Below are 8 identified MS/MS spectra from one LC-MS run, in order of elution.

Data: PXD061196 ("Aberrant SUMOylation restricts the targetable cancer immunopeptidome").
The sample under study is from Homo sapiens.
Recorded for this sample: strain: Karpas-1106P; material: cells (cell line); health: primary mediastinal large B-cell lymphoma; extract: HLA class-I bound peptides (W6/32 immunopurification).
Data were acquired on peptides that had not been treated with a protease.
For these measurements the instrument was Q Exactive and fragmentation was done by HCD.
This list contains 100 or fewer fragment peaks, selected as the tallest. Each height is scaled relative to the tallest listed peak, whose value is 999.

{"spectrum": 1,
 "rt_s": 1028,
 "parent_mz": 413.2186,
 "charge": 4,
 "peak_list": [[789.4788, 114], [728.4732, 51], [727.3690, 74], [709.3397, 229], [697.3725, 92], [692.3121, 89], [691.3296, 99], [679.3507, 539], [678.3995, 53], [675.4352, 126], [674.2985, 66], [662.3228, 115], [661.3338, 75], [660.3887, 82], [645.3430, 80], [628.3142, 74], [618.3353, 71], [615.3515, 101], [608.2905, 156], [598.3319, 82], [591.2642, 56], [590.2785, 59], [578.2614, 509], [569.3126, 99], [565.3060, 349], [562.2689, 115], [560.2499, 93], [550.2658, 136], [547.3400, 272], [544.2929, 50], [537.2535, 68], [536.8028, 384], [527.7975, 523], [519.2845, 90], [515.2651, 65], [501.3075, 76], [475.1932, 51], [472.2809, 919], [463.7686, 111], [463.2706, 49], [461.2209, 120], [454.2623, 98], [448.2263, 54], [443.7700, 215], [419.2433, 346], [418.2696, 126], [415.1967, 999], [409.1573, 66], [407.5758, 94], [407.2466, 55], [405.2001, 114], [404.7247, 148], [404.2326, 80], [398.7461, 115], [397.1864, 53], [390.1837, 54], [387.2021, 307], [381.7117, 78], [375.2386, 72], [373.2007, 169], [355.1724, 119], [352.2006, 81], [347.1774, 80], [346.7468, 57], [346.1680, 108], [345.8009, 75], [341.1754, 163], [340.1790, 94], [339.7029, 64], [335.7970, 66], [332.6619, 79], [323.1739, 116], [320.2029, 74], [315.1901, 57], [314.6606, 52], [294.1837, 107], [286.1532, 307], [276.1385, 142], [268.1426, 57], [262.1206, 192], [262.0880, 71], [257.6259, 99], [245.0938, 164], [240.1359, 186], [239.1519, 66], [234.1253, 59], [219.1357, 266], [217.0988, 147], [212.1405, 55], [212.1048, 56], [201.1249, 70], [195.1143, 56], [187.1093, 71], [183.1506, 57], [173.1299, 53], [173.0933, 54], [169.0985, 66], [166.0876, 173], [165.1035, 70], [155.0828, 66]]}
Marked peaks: 415.1967: b3, 472.2809: y8²⁺, 527.7975: y9-H2O²⁺, 578.2614: b4, 536.8028: y9²⁺, 419.2433: y3, 286.1532: b2, 387.2021: a3, 547.3400: y4, 443.7700: y7²⁺, 166.0876: y1, 550.2658: a4, 675.4352: y5, 789.4788: y6, 463.7686: y8-NH3²⁺, 560.2499: b4-H2O, 618.3353: y10²⁺, 155.0828: internal GP, 315.1901: y8³⁺, 268.1426: b2-H2O, 212.1048: internal PN, 397.1864: b3-H2O
Assignment: REEYEGPNKKPRF
Chance of being right: 99%
Share of listed intensity explained: 43%
Backbone bonds with an ion: 10 of 12
Protein's organism: Homo sapiens
Precursor neutral mass: 1648.845 Da
Order not shown by the fragments: R1-E2, P11-R12

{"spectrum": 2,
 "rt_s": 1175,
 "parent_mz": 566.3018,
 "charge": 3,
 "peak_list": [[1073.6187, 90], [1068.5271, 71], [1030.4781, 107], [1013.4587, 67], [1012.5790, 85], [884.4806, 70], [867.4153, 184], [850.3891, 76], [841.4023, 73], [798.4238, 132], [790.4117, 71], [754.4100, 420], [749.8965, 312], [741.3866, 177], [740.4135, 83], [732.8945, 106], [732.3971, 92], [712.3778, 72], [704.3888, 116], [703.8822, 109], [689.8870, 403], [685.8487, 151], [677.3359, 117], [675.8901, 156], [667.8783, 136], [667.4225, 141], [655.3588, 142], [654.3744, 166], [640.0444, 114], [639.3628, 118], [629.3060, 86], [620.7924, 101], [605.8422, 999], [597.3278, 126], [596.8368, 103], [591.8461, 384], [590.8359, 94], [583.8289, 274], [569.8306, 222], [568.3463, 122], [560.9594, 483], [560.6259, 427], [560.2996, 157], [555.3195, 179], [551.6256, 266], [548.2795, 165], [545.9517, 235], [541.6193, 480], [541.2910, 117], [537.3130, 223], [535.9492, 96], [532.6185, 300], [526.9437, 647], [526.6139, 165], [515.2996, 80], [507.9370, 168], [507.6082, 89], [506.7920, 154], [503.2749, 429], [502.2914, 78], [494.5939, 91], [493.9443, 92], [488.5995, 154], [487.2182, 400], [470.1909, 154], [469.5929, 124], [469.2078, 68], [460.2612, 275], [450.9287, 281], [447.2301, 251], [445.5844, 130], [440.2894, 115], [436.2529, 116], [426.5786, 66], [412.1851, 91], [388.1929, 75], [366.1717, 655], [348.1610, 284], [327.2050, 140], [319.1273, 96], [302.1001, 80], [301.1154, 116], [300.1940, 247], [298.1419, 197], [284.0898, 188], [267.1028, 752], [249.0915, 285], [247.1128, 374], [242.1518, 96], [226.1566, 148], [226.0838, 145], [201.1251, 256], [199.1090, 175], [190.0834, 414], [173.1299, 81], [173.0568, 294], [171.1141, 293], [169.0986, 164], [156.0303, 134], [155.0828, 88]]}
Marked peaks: 605.8422: b10²⁺, 560.9594: prec-NH3³⁺+i, 560.6259: prec-NH3³⁺, 754.4100: b13²⁺, 190.0834: y2, 689.8870: b12²⁺, 487.2182: y5, 749.8965: y13²⁺, 532.6185: y14³⁺, 173.0568: y2-NH3, 171.1141: a2, 537.3130: b9²⁺, 298.1419: internal PAE, 867.4153: y8, 741.3866: y13-NH3²⁺, 199.1090: b2, 654.3744: b11²⁺, 560.2996: prec-H2O³⁺, 470.1909: y5-NH3, 685.8487: y12²⁺, 667.4225: b6, 327.2050: b3, 798.4238: y14²⁺, 597.3278: b10-NH3²⁺, 568.3463: b5, 677.3359: y12-NH3²⁺, 301.1154: y3-H2O, 440.2894: b4, 1030.4781: y9, 596.8368: b10-H2O²⁺, 620.7924: y11-NH3²⁺, 319.1273: y3, 412.1851: internal PAEN, 1073.6187: b9, 629.3060: y11²⁺, 302.1001: y3-NH3, 850.3891: y8-NH3, 469.2078: y5-H2O, 1013.4587: y9-NH3
Assignment: TPKIQVYSRHPAENG
Chance of being right: 99%
Share of listed intensity explained: 42%
Backbone bonds with an ion: 12 of 14
Protein's organism: Homo sapiens
Precursor neutral mass: 1695.884 Da
Order not shown by the fragments: S8-R9, N14-G15

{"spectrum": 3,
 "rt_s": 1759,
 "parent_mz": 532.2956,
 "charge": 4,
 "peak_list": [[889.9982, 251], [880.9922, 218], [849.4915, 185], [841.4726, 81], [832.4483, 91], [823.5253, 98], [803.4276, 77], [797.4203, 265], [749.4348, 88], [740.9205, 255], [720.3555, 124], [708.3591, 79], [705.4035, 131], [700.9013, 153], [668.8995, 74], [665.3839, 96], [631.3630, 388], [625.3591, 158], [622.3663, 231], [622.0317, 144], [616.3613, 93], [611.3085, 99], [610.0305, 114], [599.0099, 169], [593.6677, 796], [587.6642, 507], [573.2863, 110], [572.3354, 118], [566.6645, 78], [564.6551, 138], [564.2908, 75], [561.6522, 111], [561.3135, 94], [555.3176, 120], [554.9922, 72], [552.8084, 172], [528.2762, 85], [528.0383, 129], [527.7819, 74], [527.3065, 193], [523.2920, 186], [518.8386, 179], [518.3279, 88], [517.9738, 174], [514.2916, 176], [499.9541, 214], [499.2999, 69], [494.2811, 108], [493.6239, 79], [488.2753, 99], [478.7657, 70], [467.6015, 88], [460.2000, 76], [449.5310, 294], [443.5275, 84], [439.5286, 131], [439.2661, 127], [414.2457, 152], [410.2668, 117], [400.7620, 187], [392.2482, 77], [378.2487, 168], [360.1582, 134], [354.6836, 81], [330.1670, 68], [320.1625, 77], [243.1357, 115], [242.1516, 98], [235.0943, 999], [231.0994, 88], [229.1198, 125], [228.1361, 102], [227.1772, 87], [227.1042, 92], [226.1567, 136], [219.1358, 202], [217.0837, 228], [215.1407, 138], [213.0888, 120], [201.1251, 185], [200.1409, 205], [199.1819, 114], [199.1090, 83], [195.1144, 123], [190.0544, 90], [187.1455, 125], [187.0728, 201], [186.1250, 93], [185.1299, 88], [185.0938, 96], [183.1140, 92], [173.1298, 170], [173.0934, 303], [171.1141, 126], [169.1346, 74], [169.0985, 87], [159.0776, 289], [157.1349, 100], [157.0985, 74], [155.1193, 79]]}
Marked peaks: 235.0943: y2, 593.6677: b16³⁺, 631.3630: b17³⁺, 740.9205: b13-NH3²⁺, 889.9982: b16²⁺, 217.0837: y2-H2O, 880.9922: b16-H2O²⁺, 499.9541: b13³⁺, 552.8084: b9²⁺, 700.9013: b12²⁺, 564.6551: b15³⁺, 528.0383: prec-NH3⁴⁺, 720.3555: b5, 573.2863: b4, 611.3085: y6-H2O, 665.3839: b11²⁺, 190.0544: b1, 467.6015: b12³⁺, 749.4348: b13²⁺, 841.4726: b7-CH4SO, 708.3591: y7-H2O, 460.2000: b3, 330.1670: y3-H2O
Assignment: [+42.0106]-M[+15.9949]NRLFGKAKPKAPPPSLTD
Chance of being right: 99%
Share of listed intensity explained: 33%
Backbone bonds with an ion: 11 of 18
Protein's organism: Homo sapiens
Precursor neutral mass: 2125.153 Da
Order not shown by the fragments: N2-R3, G6-K9, P10-K11, T18-D19

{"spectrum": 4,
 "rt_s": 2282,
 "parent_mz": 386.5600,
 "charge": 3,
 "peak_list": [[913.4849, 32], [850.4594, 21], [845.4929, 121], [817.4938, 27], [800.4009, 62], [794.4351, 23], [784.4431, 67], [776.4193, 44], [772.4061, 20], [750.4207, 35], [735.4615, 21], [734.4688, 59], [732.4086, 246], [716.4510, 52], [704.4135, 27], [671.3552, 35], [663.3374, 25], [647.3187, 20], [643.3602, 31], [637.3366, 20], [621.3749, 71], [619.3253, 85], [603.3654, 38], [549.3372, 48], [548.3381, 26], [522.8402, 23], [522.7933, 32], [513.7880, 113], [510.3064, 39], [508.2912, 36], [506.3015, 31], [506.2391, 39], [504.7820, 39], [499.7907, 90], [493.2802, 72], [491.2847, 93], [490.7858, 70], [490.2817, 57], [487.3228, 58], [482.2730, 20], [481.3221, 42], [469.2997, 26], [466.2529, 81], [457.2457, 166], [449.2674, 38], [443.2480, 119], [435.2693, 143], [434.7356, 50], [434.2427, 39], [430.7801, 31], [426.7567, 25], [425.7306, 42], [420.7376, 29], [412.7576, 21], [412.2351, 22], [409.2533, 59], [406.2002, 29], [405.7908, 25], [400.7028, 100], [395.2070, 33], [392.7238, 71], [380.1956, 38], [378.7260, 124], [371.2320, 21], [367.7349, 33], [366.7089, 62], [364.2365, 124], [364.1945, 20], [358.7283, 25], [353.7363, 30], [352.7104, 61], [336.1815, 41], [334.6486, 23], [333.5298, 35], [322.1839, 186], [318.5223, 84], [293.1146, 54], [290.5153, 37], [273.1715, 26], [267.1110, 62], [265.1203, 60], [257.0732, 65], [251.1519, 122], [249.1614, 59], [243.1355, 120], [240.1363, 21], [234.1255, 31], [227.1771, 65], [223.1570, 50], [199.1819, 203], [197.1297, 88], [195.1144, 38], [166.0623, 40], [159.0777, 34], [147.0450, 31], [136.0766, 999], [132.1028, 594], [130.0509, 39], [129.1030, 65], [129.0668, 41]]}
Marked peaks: 136.0766: immonium Y, 132.1028: y1, 199.1819: a2, 457.2457: y7-H2O²⁺, 364.2365: b3, 251.1519: internal LH, 243.1355: y2-H2O, 513.7880: b8²⁺, 466.2529: y7²⁺, 493.2802: b4, 621.3749: b5, 227.1771: b2, 267.1110: internal HE, 265.1203: internal YE-CO, 293.1146: internal YE, 716.4510: b6-H2O, 223.1570: internal LH-CO, 776.4193: y6-H2O, 504.7820: b8-H2O²⁺, 380.1956: internal LHE, 603.3654: b5-H2O, 449.2674: b7²⁺, 508.2912: internal LHEK, 367.7349: b6²⁺, 395.2070: internal HEK, 913.4849: y7-H2O, 522.7933: y8²⁺, 406.2002: y3-H2O, 358.7283: b6-H2O²⁺, 794.4351: y6, 371.2320: internal EKL
Assignment: LLHEKLYEL
Chance of being right: 99%
Share of listed intensity explained: 49%
Backbone bonds with an ion: 8 of 8
Protein's organism: Homo sapiens
Precursor neutral mass: 1156.658 Da
Order not shown by the fragments: none

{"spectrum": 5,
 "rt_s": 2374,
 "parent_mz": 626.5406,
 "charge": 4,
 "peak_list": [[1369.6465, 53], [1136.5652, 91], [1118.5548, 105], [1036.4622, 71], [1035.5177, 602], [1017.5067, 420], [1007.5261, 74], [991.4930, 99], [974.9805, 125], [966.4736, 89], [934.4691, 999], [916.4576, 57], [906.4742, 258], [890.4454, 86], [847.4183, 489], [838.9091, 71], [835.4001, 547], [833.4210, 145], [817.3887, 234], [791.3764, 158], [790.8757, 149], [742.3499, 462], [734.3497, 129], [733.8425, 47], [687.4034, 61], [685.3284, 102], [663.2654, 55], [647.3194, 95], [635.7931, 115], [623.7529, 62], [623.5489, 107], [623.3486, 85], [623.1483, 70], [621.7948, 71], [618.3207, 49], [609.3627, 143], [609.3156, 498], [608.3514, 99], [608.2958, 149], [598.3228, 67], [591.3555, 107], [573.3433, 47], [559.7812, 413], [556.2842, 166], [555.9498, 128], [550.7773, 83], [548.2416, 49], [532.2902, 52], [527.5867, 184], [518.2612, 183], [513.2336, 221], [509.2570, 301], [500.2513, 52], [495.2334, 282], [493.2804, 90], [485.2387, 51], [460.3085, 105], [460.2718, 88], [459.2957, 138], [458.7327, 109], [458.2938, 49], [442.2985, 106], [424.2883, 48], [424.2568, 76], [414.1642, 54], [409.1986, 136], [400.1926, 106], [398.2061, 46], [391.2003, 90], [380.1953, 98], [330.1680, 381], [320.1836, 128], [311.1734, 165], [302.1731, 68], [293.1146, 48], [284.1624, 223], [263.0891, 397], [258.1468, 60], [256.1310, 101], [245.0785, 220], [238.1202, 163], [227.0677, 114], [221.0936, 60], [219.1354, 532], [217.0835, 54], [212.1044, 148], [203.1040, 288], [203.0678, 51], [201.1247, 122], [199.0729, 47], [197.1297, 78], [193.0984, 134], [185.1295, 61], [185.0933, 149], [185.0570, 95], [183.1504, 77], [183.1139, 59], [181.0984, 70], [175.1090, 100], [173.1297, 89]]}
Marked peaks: 847.4183: b15²⁺, 742.3499: b13²⁺, 263.0891: y2, 495.2334: b13³⁺, 245.0785: y2-H2O, 527.5867: b14³⁺, 311.1734: internal VNP, 238.1202: internal PTG-H2O, 791.3764: b14²⁺+i, 790.8757: b14²⁺, 734.3497: y13²⁺, 974.9805: b18²⁺, 635.7931: b11²⁺, 685.3284: b12²⁺, 256.1310: internal PTG, 966.4736: b18-NH3²⁺, 424.2568: internal VNPL, 1036.4622: b9, 838.9091: b15-NH3²⁺, 663.2654: internal PTGYED, 1369.6465: b12, 548.2416: internal PTGYE, 733.8425: b13-NH3²⁺
Assignment: DGNHTLFHNPHVNPLPTGYEDE
Chance of being right: 90%
Share of listed intensity explained: 24%
Backbone bonds with an ion: 8 of 21
Protein's organism: Homo sapiens
Precursor neutral mass: 2502.133 Da
Order not shown by the fragments: D1-N9, P10-H11, P16-G18, Y19-E20, D21-E22

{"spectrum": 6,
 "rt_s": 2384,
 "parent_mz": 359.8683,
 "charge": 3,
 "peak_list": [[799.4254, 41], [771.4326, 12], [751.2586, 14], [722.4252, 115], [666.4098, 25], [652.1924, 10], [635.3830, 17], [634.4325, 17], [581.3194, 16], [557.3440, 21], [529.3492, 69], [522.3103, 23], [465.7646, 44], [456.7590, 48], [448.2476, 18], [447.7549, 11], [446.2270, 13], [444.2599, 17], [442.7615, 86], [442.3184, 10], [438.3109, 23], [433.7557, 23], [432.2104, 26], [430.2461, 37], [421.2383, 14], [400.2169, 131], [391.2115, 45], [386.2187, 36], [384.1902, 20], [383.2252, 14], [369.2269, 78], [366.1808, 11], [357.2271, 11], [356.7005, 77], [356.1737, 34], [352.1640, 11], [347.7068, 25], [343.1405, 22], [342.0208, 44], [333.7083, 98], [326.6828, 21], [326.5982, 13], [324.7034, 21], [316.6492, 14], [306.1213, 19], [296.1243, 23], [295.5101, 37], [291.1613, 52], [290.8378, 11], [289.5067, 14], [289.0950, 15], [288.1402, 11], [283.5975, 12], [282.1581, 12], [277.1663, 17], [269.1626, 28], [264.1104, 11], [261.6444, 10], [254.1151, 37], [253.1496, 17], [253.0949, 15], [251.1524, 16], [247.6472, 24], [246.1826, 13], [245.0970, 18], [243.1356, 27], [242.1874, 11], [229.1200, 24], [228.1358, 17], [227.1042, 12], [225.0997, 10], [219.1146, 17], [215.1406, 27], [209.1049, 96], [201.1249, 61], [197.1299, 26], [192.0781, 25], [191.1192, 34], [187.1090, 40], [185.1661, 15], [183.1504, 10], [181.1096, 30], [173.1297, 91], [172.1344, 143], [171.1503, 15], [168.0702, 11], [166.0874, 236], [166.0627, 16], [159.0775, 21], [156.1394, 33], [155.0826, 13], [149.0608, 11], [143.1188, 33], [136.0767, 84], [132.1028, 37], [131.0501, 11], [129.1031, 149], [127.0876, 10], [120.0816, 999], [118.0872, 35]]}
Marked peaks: 120.0816: immonium F, 166.0874: y1, 400.2169: b7²⁺, 722.4252: y6, 209.1049: internal AH, 173.1297: internal SI-CO, 356.7005: b6²⁺, 201.1249: internal SI, 456.7590: b8²⁺, 391.2115: b7-H2O²⁺, 465.7646: y8²⁺, 799.4254: b7, 430.2461: y7²⁺, 191.1192: a2, 356.1737: b3, 181.1096: internal AH-CO, 522.3103: y4, 448.2476: b8-NH3²⁺, 219.1146: b2, 444.2599: internal SIRS, 421.2383: y7-H2O²⁺, 771.4326: a7, 357.2271: internal SIR, 447.7549: b8-H2O²⁺, 225.0997: internal HS
Assignment: FAHSIRSIF
Chance of being right: 99%
Share of listed intensity explained: 52%
Backbone bonds with an ion: 7 of 8
Protein's organism: Homo sapiens
Precursor neutral mass: 1076.583 Da
Order not shown by the fragments: S4-I5

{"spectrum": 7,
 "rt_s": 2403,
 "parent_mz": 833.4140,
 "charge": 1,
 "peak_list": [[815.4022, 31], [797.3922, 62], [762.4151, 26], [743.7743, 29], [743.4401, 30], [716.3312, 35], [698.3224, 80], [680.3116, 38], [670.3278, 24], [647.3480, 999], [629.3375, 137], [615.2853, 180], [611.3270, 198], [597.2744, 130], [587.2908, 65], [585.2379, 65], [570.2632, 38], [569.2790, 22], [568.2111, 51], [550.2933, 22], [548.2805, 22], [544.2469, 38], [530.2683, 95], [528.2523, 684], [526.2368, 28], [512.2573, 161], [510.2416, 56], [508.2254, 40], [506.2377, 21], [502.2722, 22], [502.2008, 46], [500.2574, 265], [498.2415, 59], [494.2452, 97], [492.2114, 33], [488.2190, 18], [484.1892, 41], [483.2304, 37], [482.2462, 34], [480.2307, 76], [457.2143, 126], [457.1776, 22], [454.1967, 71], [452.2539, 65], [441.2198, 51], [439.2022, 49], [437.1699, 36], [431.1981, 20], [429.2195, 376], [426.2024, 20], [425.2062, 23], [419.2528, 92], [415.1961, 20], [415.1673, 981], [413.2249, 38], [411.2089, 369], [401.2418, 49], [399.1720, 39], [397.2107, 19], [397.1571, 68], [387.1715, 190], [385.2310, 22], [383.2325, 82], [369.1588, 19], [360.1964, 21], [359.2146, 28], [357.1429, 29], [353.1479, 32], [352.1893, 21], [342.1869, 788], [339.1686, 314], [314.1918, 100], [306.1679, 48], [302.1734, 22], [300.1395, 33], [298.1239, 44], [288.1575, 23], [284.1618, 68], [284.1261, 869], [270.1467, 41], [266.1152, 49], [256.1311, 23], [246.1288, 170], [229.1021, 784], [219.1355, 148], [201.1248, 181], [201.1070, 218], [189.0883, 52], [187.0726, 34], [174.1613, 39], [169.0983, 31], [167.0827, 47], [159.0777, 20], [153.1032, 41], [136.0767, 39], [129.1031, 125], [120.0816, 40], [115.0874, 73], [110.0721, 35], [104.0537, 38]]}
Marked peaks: 647.3480: y6, 415.1673: b4, 284.1261: b3, 342.1869: internal PML, 229.1021: internal PM, 528.2523: b5, 429.2195: internal PMLS, 500.2574: a5, 201.1070: internal PM-CO, 387.1715: a4, 201.1248: y2-H2O, 615.2853: b6, 219.1355: y2, 629.3375: y6-H2O, 597.2744: b6-H2O, 530.2683: internal PMLST, 419.2528: y4, 698.3224: b7-H2O, 397.1571: b4-H2O, 284.1618: internal LST-H2O, 587.2908: a6, 510.2416: b5-H2O, 189.0883: internal ST, 401.2418: y4-H2O, 306.1679: y3, 413.2249: internal APML, 104.0537: immonium M, 716.3312: b7, 187.0726: b2, 300.1395: internal APM, 169.0983: internal AP, 815.4022: prec-H2O, 256.1311: a3, 288.1575: y3-H2O, 550.2933: y5, 302.1734: internal LST, 159.0777: a2
Assignment: DAPMLSTV
Chance of being right: 99%
Share of listed intensity explained: 68%
Backbone bonds with an ion: 6 of 7
Protein's organism: Homo sapiens
Precursor neutral mass: 832.407 Da
Order not shown by the fragments: D1-A2

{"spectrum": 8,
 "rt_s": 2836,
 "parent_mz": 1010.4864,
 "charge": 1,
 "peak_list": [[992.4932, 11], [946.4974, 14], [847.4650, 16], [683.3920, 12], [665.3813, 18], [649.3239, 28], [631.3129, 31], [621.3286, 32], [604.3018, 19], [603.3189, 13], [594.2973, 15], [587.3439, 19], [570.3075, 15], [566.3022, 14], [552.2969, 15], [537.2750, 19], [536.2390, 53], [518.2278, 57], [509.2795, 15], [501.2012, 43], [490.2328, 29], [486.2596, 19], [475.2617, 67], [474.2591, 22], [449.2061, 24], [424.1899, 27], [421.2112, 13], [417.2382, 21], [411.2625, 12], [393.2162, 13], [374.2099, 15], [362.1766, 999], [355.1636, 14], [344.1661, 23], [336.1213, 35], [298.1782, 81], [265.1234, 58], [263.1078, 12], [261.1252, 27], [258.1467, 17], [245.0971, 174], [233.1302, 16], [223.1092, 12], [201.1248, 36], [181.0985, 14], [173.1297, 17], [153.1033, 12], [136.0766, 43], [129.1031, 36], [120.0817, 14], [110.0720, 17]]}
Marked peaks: 362.1766: y3, 245.0971: internal PM[+15.9949], 298.1782: y3-CH4SO, 475.2617: y4, 265.1234: y2, 518.2278: b5-H2O, 536.2390: b5, 136.0766: immonium Y, 201.1248: b2, 336.1213: internal GYD, 621.3286: a6, 631.3129: b6-H2O, 649.3239: b6, 449.2061: internal LGYD, 344.1661: y3-H2O, 173.1297: a2, 258.1467: b3, 946.4974: prec-CH4SO, 393.2162: a4, 421.2112: b4, 411.2625: y4-CH4SO
Assignment: SLGYDLPM[+15.9949]V
Chance of being right: 90%
Share of listed intensity explained: 77%
Backbone bonds with an ion: 6 of 8
Protein's organism: Homo sapiens
Precursor neutral mass: 1009.479 Da
Order not shown by the fragments: S1-L2, M8-V9